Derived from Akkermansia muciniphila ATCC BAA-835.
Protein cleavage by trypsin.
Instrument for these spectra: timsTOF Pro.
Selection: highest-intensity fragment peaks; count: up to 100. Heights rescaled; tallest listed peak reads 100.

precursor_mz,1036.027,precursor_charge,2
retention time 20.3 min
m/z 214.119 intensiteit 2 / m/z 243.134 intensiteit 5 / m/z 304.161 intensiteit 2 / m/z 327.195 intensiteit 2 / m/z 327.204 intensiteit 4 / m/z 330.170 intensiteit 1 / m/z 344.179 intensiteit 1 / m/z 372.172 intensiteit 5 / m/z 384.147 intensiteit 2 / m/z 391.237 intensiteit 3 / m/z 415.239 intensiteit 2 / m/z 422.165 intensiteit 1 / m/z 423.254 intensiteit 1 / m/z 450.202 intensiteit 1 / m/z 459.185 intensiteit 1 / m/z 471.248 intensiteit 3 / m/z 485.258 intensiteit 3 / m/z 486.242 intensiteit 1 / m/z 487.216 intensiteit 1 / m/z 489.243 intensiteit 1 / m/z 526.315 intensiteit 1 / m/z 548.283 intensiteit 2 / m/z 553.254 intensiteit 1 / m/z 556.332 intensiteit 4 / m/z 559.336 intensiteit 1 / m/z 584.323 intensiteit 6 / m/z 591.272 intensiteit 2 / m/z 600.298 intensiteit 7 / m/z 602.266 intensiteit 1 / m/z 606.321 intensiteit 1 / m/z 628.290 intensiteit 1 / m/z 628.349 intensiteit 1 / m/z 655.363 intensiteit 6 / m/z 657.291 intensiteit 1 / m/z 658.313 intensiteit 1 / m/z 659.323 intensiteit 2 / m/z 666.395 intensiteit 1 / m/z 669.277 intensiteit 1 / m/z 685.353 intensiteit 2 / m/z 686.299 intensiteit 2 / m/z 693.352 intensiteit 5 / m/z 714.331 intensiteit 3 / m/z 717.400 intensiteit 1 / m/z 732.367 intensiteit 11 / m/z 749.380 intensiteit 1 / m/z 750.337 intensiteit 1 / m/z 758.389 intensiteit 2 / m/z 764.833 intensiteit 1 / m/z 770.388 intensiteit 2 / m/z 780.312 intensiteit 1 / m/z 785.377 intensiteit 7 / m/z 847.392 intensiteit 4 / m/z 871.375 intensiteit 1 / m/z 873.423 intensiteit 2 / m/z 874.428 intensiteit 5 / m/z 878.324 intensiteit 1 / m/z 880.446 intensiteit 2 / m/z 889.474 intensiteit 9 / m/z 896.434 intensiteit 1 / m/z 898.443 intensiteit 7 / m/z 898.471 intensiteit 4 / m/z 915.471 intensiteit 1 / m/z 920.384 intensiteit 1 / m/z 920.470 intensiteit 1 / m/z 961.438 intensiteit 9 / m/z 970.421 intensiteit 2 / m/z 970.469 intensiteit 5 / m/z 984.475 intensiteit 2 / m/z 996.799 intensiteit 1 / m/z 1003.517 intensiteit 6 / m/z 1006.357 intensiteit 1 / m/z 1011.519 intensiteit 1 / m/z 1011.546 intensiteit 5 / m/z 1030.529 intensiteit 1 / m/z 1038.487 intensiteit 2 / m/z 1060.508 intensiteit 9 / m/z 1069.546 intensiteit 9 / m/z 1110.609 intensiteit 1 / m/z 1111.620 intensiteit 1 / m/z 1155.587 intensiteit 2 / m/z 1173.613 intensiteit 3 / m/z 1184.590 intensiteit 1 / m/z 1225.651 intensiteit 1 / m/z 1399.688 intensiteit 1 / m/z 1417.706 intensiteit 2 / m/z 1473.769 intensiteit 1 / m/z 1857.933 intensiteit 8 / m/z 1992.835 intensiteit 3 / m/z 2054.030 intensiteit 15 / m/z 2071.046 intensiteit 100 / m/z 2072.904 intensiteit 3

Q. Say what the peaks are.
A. b2 at 214.119; y2 at 304.161; b3 at 327.204; b5 at 471.248; y4 at 548.283; b6 at 600.298; b8 at 714.331; y6 at 732.367; b9 at 785.377; y7 at 847.392; b10-H2O at 880.446; b10 at 898.471; y18-H2O^2 at 920.470; y8 at 961.438; b11 at 1011.546; y9 at 1060.508; b12 at 1110.609; b12 isotope at 1111.620; y10-H2O at 1155.587; y10 at 1173.613; y18 at 1857.933; parent at 2071.046

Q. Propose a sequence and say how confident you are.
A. NVISGEGGALLVNDPSLMER
How sure: 0.99
Competing matches: none
Likely interfering peptide: IEELVADEAVNPVSTNPFK, 2+, precursor 1036.53. Ions: b2 at 243.134; b4 at 485.258; b5 at 584.323; y5 at 606.321; b6 at 655.363; y6 at 693.352; b7 at 770.388; y8 at 889.474; b9 at 970.469; y9 at 1003.517